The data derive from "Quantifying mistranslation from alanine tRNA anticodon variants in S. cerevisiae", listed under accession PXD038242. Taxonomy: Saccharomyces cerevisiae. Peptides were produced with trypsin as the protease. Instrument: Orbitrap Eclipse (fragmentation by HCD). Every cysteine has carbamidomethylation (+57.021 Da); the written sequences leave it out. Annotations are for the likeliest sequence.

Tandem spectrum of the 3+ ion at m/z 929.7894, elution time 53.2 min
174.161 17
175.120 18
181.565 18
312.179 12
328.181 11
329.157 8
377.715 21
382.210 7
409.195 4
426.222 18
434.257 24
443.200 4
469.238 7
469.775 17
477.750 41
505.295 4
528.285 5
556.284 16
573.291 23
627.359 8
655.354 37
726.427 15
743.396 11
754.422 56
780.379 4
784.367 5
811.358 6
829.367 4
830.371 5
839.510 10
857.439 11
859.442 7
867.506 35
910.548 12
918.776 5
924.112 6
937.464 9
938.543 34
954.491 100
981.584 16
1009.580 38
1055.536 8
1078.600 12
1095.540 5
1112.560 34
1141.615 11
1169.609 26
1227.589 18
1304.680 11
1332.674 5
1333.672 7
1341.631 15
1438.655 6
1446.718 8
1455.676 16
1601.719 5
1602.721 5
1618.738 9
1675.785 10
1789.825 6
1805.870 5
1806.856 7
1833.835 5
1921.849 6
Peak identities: 175.12 is y1, 312.18 is y2, 426.22 is y3, 573.29 is y4, 743.40 is y5, 857.44 is y6, 954.49 is y7, 477.75 is y7²⁺, 1055.54 is y8, 1112.56 is y9, 1227.59 is y10, 1341.63 is y11, 1455.68 is y12, 1618.74 is y13, 329.16 is b3, 443.20 is b4, 556.28 is b5, 655.35 is b6, 328.18 is b6²⁺, 754.42 is b7, 377.72 is b7²⁺, 867.51 is b8, 434.26 is b8²⁺, 938.54 is b9, 469.78 is b9²⁺, 1009.58 is b10, 505.30 is b10²⁺, 1169.61 is b11, 1332.67 is b12, 1446.72 is b13, 1675.79 is b15, 409.20 is y3-NH3, 937.46 is y7-NH3, 469.24 is y7-NH3²⁺, 1095.54 is y9-NH3, 1438.66 is y12-NH3, 1601.72 is y13-NH3, 627.36 is a6, 726.43 is a7, 839.51 is a8, 910.55 is a9, 981.58 is a10, 1141.62 is a11, 1304.68 is a12, 924.11 is parent-NH3³⁺, 382.21 is int(PNK[+42.0106]), 780.38 is int(PNK[+42.0106]FNH), 1333.67 is b12+i, 1602.72 is y13-NH3+i
Rank 1: RGDNIVVLAACYNNDGTPNK[+42.0106]FNHR
Match confidence: very strong
Chemical formula: C118H183N39O38S; Precursor error: +5.6 ppm; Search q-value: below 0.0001; From protein: Glutamine synthetase (GLN1, P32288); Protein positions: 88-111; Order not fixed by the main ion series: R1-D3